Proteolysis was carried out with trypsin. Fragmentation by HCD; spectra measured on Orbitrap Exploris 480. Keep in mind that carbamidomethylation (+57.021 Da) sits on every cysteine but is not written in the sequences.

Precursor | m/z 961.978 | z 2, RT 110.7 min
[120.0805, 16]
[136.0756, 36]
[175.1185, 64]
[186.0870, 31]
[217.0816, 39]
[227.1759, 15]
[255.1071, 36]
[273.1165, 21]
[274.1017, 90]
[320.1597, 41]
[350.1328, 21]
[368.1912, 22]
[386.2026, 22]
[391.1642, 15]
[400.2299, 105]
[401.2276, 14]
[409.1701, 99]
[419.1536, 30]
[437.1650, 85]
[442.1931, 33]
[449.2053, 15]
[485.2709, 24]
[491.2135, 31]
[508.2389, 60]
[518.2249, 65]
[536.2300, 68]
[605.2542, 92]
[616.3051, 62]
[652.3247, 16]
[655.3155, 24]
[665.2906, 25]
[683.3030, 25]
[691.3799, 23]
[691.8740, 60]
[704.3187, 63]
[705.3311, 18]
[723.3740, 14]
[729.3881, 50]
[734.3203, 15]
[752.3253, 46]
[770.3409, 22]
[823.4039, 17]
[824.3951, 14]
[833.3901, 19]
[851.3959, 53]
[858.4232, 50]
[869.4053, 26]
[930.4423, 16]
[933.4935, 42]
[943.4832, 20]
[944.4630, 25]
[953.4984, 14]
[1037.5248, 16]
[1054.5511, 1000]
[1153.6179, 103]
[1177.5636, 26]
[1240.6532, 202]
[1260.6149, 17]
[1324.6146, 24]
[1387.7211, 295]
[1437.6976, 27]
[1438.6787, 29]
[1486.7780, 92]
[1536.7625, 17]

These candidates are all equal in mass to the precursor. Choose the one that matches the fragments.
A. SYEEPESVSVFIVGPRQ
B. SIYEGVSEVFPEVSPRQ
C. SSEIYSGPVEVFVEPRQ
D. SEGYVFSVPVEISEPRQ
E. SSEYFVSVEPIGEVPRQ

SEGYVFSVPVEISEPRQ, choice D. Ion matches (b and y): 1 for A, 1 for B, 1 for C, 16 for D and 1 for E.

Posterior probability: 99%
Annotation:
400.2299	y3
616.3051	y5
729.3881	y6
858.4232	y7
1054.5511	y9
1153.6179	y10
1240.6532	y11
1387.7211	y12
1486.7780	y13
217.0816	b2
274.1017	b3
437.1650	b4
536.2300	b5
683.3030	b6
770.3409	b7
869.4053	b8
1037.5248	y9-17
419.1536	b4-18
518.2249	b5-18
665.2906	b6-18
752.3253	b7-18
851.3959	b8-18
409.1701	a4
508.2389	a5
320.1597	int. GYV
350.1328	int. EGY
449.2053	int. EGYV
120.0805	imm(F)
136.0756	imm(Y)